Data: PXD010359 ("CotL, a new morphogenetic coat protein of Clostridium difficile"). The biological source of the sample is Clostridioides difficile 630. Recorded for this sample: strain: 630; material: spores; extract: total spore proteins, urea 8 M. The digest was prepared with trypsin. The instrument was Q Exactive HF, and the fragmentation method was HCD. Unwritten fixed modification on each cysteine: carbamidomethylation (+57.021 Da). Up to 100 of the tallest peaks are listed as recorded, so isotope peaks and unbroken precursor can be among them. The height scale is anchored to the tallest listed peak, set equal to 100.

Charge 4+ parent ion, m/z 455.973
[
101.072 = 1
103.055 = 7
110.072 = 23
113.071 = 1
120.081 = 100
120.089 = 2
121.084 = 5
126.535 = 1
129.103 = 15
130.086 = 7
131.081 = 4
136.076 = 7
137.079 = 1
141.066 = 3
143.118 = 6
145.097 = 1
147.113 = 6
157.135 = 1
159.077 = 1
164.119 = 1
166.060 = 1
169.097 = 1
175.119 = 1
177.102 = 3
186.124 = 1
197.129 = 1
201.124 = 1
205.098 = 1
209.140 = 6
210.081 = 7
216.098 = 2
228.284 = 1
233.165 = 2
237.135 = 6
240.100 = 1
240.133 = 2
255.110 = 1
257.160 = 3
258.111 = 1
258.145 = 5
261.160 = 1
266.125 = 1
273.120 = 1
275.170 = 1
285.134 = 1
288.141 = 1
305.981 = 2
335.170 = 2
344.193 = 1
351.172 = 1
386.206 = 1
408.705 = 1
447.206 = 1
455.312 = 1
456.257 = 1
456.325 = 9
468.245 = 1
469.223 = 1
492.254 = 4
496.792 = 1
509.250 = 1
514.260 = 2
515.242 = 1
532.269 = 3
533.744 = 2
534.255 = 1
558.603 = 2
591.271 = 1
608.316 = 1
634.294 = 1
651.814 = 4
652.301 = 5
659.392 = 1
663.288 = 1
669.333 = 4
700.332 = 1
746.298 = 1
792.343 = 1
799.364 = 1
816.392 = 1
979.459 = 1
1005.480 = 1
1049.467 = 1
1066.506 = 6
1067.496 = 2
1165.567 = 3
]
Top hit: FGTNVHVSYFHQEQK
Estimated confidence: 0.99
Mods: none; Molecular formula: C83H117N23O24; Theoretical neutral mass: 1819.8642 Da; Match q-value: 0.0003; From protein: ABC-type transport system, ATP-binding protein (CD630_01700, Q18CQ9); Protein positions: 391-405; Protein's organism: Clostridioides difficile; Precursor neutral mass: 1819.863 Da; Residues the ladder does not order: T3-V5, Q12-E13
Identified fragments: 147.113 = y1, 275.170 = y2, 532.269 = y4, 669.333 = y5, 335.170 = y5^2+, 816.392 = y6, 408.705 = y6^2+, 979.459 = y7, 1066.506 = y8, 533.744 = y8^2+, 1165.567 = y9, 651.814 = y10^2+, 558.603 = y14^3+, 205.098 = b2, 1005.480 = b9, 129.103 = y1-18, 130.086 = y1-17, 257.160 = y2-18, 258.145 = y2-17, 386.206 = y3-18, 514.260 = y4-18, 515.242 = y4-17, 652.301 = y5-17, 799.364 = y6-17, 1049.467 = y8-17, 700.332 = b12-18^2+, 177.102 = a2, 131.081 = int. GT-28, 141.066 = int. GT-18, 159.077 = int. GT, 209.140 = int. VH-28, 216.098 = int. TN, 237.135 = int. VH, 255.110 = int. GTN-18, 266.125 = int. HQ, 273.120 = int. GTN, 285.134 = int. FH, 101.072 = immonium Q, 110.072 = immonium H, 120.081 = immonium F, 136.076 = immonium Y, 121.084 = immonium F M+1, 137.079 = immonium Y M+1